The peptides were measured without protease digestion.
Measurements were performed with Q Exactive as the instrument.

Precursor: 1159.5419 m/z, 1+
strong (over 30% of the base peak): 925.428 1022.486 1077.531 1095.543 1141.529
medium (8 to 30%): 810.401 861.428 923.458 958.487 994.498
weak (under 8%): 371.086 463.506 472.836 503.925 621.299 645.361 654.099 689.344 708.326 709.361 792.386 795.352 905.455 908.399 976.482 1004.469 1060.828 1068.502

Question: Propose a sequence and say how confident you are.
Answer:
- HPDTGISSKAM(ox): 0.99

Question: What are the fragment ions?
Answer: 621.299 is b6 | 645.361 is y7-CH4SO | 708.326 is b7 | 709.361 is y7 | 792.386 is y8-H2O | 795.352 is b8 | 810.401 is y8 | 861.428 is y9-CH4SO | 905.455 is b9-H2O | 908.399 is y9-NH3 | 923.458 is b9 | 925.428 is y9 | 958.487 is y10-CH4SO | 976.482 is b10-H2O | 994.498 is b10 | 1004.469 is y10-H2O | 1022.486 is y10 | 1095.543 is parent-CH4SO | 1141.529 is parent-H2O

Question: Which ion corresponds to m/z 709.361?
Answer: The ion y7 accounts for m/z 709.361: the last 7 residues (GISSKAM), charge 1+.

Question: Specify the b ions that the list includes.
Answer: b6, b7, b8, b9 and b10.